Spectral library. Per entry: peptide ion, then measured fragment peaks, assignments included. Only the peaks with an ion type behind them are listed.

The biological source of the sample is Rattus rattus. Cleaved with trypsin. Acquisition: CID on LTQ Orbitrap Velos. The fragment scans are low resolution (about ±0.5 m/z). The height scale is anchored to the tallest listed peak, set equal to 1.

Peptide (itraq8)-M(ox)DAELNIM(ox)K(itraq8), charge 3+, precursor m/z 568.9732
299.9 | 0.11 <y2(2+)>
356.3 | 0.17 <y3(2+)>
413.5 | 0.13 <y4(2+)>
440.9 | 0.09 <b5(2+)>
451.4 | 0.64 <y1>
469.9 | 0.10 <y5(2+)>
497.9 | 0.21 <b6(2+)>
534.4 | 0.13 <y6(2+)>
580.3 | 0.07 <y2-H2O>
598.4 | 1.00 <y2>
599.4 | 0.16 <y2 M+1>
628.0 | 0.15 <b8(2+)>
638.4 | 0.08 <b3>
711.5 | 0.19 <y3>
767.5 | 0.39 <b4>
768.5 | 0.09 <b4 M+1>
825.5 | 0.08 <y4>
880.5 | 0.17 <b5>
881.5 | 0.05 <b5 M+1>
994.6 | 0.34 <b6>
995.5 | 0.12 <b6 M+1>
1107.7 | 0.05 <b7>
Certainty: 99%